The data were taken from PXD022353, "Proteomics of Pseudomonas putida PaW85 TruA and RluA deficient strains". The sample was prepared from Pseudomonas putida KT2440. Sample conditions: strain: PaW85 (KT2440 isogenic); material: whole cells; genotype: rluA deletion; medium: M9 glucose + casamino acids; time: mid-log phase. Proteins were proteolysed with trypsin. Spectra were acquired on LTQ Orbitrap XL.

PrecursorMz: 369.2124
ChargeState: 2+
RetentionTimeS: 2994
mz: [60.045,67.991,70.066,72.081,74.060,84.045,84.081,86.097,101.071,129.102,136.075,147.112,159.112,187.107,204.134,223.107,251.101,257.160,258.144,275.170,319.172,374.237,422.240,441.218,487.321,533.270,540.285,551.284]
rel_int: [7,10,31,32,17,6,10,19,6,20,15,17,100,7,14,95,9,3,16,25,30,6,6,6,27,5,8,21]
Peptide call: YSIVAGK, probability 0.99
PTMs: none; Elemental formula: C34H56N8O10; Calculated monoisotopic mass: 736.4119 Da; Precursor mass error: -2.3 ppm; Intensity explained: 57%; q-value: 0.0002; From protein: Malate synthase G (glcB, A0A2Z4RKW7); Position in protein: 193-199
Fragment annotation: 60.045 immonium S; 72.081 immonium V; 84.081 immonium K-NH3; 86.097 immonium L/I; 129.102 y1-H2O; 136.075 immonium Y; 147.112 y1; 187.107 y2-NH3; 204.134 y2; 223.107 a2; 251.101 b2; 257.160 y3-H2O; 258.144 y3-NH3; 275.170 y3; 374.237 y4; 487.321 y5